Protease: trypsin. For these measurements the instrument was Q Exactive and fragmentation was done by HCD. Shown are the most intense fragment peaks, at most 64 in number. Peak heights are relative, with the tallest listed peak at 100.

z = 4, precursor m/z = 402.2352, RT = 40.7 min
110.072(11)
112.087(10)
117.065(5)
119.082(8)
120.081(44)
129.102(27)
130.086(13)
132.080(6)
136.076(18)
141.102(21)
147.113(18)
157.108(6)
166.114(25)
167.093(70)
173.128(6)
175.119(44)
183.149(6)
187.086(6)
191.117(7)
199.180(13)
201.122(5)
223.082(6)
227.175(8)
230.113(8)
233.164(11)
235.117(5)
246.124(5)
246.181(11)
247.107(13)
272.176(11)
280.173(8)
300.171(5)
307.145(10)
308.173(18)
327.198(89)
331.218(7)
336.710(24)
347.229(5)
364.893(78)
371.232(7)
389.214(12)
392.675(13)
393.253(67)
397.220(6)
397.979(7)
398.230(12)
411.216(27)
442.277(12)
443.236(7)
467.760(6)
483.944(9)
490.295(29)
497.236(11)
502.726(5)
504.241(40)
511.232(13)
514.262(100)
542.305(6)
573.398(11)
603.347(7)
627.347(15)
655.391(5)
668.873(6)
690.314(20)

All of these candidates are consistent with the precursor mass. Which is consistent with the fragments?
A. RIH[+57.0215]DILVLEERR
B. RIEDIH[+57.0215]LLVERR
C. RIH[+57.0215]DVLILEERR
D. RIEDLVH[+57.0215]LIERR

The peptide is RIEDIH[+57.0215]LLVERR (B). In terms of matched b and y ions, the counts are 5 for A, 15 for B, 5 for C and 10 for D.

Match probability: 0.90
Explained peaks: {"175.119": "y1", "331.218": "y2", "166.114": "y2 2+", "280.173": "y4 2+", "336.710": "y5 2+", "393.253": "y6 2+", "490.295": "y7 2+", "327.198": "y7 3+", "364.893": "y8 3+", "668.873": "y10 2+", "483.944": "y11 3+", "514.262": "b4", "627.347": "b5", "411.216": "b6 2+", "467.760": "b7 2+", "157.108": "y1-H2O", "443.236": "y3-NH3", "542.305": "y4-NH3", "655.391": "y5-NH3", "191.117": "b3-H2O 2+", "497.236": "b4-NH3", "397.979": "precursor-NH3 4+", "199.180": "LL-CO internal", "227.175": "LL internal", "308.173": "IH[+57.0215] internal", "110.072": "H immonium", "112.087": "R-NH3 immonium", "398.230": "precursor-NH3 4+ 13C"}